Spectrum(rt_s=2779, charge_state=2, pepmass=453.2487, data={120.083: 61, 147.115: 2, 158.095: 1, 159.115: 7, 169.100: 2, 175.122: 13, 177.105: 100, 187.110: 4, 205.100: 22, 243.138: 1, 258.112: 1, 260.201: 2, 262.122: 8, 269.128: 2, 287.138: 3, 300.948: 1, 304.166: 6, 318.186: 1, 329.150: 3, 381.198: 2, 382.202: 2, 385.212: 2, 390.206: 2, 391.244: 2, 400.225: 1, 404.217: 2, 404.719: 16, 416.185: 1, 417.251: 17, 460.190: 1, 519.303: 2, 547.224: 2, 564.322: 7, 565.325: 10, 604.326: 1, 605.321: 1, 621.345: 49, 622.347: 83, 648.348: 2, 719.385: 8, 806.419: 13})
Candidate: VSAEQMLK (good, 90%)
Modifications: none | Molecular formula: C38H68N10O13S | Precursor mass error: +15.5 ppm | Intensity explained: 10% | Measured neutral mass: 904.483 Da | Specificity: one end was not made by the enzyme | Order not shown by the fragments: none
Annotation: 147.115 y1 | 159.115 a2 | 169.100 b2-H2O | 187.110 b2 | 260.201 y2 | 391.244 y3 | 519.303 y4 | 648.348 y5 | 719.385 y6 | 806.419 y7

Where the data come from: Sample details: material: bacterial cells; medium: meat simulation medium; time: exponential growth phase. Digest: trypsin. Measured on Q Exactive HF-X (HCD).